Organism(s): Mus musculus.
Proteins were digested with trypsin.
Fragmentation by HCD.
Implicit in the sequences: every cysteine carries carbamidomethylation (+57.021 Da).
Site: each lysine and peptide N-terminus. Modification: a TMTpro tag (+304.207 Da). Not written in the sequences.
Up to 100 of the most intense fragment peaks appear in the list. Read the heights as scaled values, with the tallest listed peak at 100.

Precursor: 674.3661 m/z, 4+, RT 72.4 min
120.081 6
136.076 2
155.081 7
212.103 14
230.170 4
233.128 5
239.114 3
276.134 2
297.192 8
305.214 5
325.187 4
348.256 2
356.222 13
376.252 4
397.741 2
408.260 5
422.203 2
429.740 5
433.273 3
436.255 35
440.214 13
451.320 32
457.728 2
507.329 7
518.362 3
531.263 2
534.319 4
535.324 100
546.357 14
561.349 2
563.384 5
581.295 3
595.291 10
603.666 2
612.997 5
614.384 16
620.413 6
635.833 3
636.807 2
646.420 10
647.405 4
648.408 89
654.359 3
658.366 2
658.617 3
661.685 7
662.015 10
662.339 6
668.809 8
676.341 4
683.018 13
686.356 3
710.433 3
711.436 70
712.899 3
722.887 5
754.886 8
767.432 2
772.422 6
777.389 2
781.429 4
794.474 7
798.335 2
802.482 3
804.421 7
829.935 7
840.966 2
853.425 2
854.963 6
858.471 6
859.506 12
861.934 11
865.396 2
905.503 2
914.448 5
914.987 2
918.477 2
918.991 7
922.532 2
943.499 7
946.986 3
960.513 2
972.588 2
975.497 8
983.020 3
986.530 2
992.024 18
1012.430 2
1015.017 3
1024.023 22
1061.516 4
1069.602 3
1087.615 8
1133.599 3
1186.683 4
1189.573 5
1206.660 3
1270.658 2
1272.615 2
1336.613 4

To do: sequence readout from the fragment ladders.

Neutral precursor mass: 2693.435 Da, from m/z 674.3661 at charge 4+.

y fragments, read from the C-terminus, starting with one water and one proton (19.018):
y1 451.320: +432.302 = K(+304.21)
y2 614.384: +163.064 = Y
y3 711.436: +97.052 = P
y4 858.471: +147.035 = M(+15.99)
y5 986.530: +128.059 = Q
y6 1133.599: +147.069 = F
y7 1270.658: +137.059 = H
How far from the last y ion to MH+? 1423.78 = residues not identified by this step

b series, read from the N-terminus, beginning at a proton (1.007):
b1 436.255: +435.248 = M with the terminal +304.21
b2 535.324: +99.069 = V
b3 648.408: +113.084 = L/I
b5 802.482: +154.074 = possibly G + P (order not shown)
b6 859.506: +57.024 = G
b7 972.588: +113.082 = L/I
b8 1087.615: +115.027 = D
b9 1186.683: +99.068 = V

The complement of y 1270.658 lies 238.11 from b 1186.683: possibly H + T (order not shown)

Together the steps give MVL[154.074 Da]GLDV[238.11 Da]HFQM(ox)PYK, with each open stretch written as its mass. Mass does not tell L from I, so L stands for either.

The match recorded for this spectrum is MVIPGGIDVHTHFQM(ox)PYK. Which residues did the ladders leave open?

154.074 = PG (calculated 154.074)
238.11 = HT (calculated 238.107)
Its calculated mass is 2693.432 Da, and the precursor gives 2693.435.

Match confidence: confident, 99%
Ion assignments: {"imm(F)": 120.08, "imm(Y)": 136.08, "internal-PG": 155.08, "internal-PGG": 212.10, "internal-HT": 239.11, "internal-FQ": 276.13, "tag ion": 305.21, "internal-IPGG": 325.19, "y(3)^2": 356.22, "y(4)-CH4SO^2": 397.74, "a(1)": 408.26, "y(4)^2": 429.74, "b(1)": 436.26, "internal-PGGID": 440.21, "y(1)": 451.32, "a(2)": 507.33, "b(2)": 535.32, "b(14)^3": 613.00, "y(2)": 614.38, "a(3)": 620.41, "y(7)^2": 635.83, "b(3)": 648.41, "y(8)-CH4SO^2": 654.36, "parent-CH4SO^4": 658.37, "parent-CH4SO^4 iso1": 658.62, "b(15)^3": 662.02, "y(15)^3": 683.02, "y(8)^2": 686.36, "y(3)": 711.44, "b(11)^2": 712.90, "y(9)-CH4SO^2": 722.89, "y(9)^2": 754.89, "b(12)-H2O^2": 772.42, "b(12)^2": 781.43, "y(4)-CH4SO": 794.47, "b(5)": 802.48, "y(10)^2": 804.42, "y(11)-CH4SO^2": 829.94, "y(11)-NH3^2": 853.43, "b(13)^2": 854.96, "y(4)": 858.47, "b(6)": 859.51, "y(11)^2": 861.93, "y(13)-CH4SO^2": 914.99, "y(12)^2": 918.48, "b(14)^2": 918.99, "y(5)-CH4SO": 922.53, "y(14)-CH4SO^2": 943.50, "y(13)^2": 946.99, "b(7)": 972.59, "y(14)^2": 975.50, "y(5)": 986.53, "y(15)-CH4SO^2": 992.02, "y(15)-H2O^2": 1015.02, "y(15)^2": 1024.02, "b(8)-H2O": 1069.60, "b(8)": 1087.62, "y(6)": 1133.60, "b(9)": 1186.68, "y(7)-CH4SO": 1206.66, "y(7)": 1270.66}